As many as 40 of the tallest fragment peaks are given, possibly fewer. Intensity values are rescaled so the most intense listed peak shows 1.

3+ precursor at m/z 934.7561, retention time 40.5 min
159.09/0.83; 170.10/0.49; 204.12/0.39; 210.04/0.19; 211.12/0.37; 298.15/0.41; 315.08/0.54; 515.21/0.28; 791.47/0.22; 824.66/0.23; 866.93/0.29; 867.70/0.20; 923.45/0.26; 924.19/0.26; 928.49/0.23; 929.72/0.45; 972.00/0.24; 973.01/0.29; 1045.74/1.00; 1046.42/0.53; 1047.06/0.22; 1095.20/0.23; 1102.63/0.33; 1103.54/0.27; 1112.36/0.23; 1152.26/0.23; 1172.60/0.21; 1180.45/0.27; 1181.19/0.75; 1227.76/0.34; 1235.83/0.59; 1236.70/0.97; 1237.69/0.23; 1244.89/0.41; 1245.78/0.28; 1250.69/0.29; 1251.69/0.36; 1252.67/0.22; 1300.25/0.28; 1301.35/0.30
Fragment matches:
1045.74,y17(2+)
159.09,W immonium
315.08,b2
1244.89,y21(2+)
298.15,b2-NH3
866.93,y22-H2O(3+)
1180.45,y20(2+)
972.00,y16(2+)
1152.26,y19(2+)
928.49,y7 or y15(2+)
1112.36,y9
1095.20,y18(2+)
791.47,y6
Peptide call: WQQGNVFSC[+57.0215]SVMHEALHNHYTQ[+0.9840]K (65%); or WQQGNVFSC[+57.0215]SVMHEALHN[+0.9840]HYTQK (20%)
The fragments leave the site open.

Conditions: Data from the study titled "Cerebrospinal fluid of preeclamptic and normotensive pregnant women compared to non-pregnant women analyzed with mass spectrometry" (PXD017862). Sample species: Homo sapiens. Recorded for this sample: material: cerebrospinal fluid. Enzymatic digestion was performed using trypsin. Note that the data were acquired on Orbitrap Fusion Lumos with HCD fragmentation. Fragment masses are of low resolution, good to about 0.5 m/z.